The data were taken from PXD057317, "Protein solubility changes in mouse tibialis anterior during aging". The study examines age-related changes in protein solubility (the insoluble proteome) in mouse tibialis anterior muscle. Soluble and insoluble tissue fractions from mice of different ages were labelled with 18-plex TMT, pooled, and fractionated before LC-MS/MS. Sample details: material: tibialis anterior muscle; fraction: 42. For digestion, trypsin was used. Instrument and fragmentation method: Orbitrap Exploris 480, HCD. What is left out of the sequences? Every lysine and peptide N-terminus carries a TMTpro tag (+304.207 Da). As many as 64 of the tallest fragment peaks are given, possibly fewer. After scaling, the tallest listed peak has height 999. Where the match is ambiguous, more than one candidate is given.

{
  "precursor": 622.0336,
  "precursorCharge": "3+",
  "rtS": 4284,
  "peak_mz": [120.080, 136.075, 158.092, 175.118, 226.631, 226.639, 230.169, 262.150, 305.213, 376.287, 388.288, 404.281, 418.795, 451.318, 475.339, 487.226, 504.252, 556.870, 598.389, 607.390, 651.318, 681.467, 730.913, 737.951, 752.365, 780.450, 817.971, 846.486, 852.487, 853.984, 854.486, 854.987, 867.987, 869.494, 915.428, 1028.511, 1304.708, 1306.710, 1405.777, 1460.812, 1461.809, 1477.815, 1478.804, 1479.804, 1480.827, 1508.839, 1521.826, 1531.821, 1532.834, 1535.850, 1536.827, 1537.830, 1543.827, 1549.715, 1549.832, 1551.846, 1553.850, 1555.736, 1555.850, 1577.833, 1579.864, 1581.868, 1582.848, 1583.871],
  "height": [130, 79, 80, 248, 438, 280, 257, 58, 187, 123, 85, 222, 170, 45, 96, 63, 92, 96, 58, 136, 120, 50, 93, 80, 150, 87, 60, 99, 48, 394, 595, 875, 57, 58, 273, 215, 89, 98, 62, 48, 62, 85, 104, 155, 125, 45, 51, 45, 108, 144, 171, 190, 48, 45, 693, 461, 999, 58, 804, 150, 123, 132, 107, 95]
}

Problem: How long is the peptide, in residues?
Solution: It contains 10 residues.

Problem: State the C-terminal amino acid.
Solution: Arginine, R.

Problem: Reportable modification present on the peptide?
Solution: Modifications to report: none.

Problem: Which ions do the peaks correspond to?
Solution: Imm-F (120.08), Imm-Y (136.08), y1-NH3+ (158.09), y1+ (175.12), y2+ (262.15), whole tag (305.21), a1+ (376.29), b1+ (404.28), b2++ (418.80), b3++ (475.34), y4-NH3+ (487.23), y4+ (504.25), b4++ (556.87), b5-H2O++ (598.39), b5++ (607.39), y5+ (651.32), y9++ (730.91), b7++ (737.95), y6+ (752.37), y7+ (915.43), y8+ (1028.51), y9+ (1460.81), y9+ iso1 (1461.81)

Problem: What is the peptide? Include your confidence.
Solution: VKIYTFNQSR
Reliability: 0.99

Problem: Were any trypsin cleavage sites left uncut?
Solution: Yes, 1; the enzyme did not cut after K2.